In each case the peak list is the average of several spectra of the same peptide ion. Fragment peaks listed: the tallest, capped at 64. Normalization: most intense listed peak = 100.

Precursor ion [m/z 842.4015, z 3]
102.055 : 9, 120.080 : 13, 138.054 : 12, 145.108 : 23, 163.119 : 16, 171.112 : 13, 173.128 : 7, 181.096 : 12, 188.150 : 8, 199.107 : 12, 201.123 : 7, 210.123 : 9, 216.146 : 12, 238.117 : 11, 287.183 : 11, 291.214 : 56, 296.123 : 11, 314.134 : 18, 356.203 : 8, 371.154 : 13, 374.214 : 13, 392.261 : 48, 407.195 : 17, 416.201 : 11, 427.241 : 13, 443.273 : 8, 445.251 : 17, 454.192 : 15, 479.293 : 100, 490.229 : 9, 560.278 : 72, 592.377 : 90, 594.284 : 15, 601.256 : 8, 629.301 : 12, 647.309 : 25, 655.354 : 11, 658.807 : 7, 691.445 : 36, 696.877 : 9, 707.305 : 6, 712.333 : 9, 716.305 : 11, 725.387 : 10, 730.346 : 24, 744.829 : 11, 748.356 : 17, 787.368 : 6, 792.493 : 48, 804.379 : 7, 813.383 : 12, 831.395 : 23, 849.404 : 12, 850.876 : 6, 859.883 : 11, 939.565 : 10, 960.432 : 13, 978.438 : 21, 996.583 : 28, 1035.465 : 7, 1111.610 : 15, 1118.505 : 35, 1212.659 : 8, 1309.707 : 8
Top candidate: (+144.10)-AASADSTTEGT(+79.97)PTDGFTVLSTK(+144.10)
ID confidence: almost certain
Matched intensity: 81%
Protein match: Core histone macro-H2A.1 (Macroh2a1, Q9QZQ8)
Location: 168-189
Order not shown by the fragments: none
Fragment annotation: 291.214 = y1, 392.261 = y2, 479.293 = y3, 592.377 = y4, 691.445 = y5, 792.493 = y6, 939.565 = y7, 996.583 = y8, 1111.610 = y9, 1212.659 = y10, 1309.707 = y11, 655.354 = y11 2+, 216.146 = b1, 287.183 = b2, 374.214 = b3, 445.251 = b4, 560.278 = b5, 647.309 = b6, 748.356 = b7, 849.404 = b8, 978.438 = b9, 1035.465 = b10, 696.877 = y12-H3PO4 2+, 725.387 = y13-H3PO4 2+, 356.203 = b3-H2O, 427.241 = b4-H2O, 629.301 = b6-H2O, 730.346 = b7-H2O, 831.395 = b8-H2O, 960.432 = b9-H2O, 1118.505 = b11-H3PO4, 188.150 = a1, 171.112 = internal PT-CO, 173.128 = internal TV-CO, 181.096 = internal PT-H2O, 199.107 = internal PT, 201.123 = internal TV, 296.123 = internal PTD-H2O, 314.134 = internal PTD, 371.154 = internal PTDG, 102.055 = imm(E), 120.080 = imm(F), 145.108 = intact tag

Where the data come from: Sample source (organism): Mus musculus. MS/MS fragmentation: HCD.